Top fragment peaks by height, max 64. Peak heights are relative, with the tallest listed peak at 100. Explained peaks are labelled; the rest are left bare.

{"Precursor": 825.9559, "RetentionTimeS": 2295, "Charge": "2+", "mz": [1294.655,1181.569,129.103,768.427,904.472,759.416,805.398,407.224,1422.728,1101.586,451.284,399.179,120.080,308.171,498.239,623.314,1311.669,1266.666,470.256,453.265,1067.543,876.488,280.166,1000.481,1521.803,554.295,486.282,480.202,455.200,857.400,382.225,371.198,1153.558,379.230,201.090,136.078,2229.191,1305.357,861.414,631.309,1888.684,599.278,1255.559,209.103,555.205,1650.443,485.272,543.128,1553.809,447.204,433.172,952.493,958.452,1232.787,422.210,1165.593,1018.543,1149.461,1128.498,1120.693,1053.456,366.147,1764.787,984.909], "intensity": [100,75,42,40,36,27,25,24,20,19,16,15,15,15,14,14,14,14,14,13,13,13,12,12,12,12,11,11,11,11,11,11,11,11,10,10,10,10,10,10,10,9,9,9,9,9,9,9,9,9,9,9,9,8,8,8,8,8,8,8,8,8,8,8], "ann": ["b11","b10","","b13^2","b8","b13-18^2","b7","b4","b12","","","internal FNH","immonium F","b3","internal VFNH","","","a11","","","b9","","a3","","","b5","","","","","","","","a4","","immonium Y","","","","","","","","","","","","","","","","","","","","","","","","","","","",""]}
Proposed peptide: [-17.0265]-QPVVFNHVYNIKLP (firm, 99%)
Chemical formula: C80H119N19O19
Theoretical neutral mass: 1649.8930 Da
Bond coverage: 10 of 13
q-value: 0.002
Source protein: Tenascin (TNC, P24821)
Protein positions: 46-59
Taxon: Homo sapiens
Observed mass: 1649.897 Da
Order not shown by the fragments: Q1-V3, N6-H7

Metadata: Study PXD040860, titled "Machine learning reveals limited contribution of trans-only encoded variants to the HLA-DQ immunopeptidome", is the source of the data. organism=Homo sapiens. Sample conditions: run type: fraction series; strain: IHW09052; material: HLA-homozygous B lymphoblastoid cells; medium: RPMI with 15% fetal bovine serum and sodium pyruvate; extract: HLA-DQ-bound peptides (SPVL3 antibody affinity eluate); fraction: RP-HPLC fraction 25. Peptides analyzed as is, no protease digest. What were the spectra measured on? TripleTOF 5600.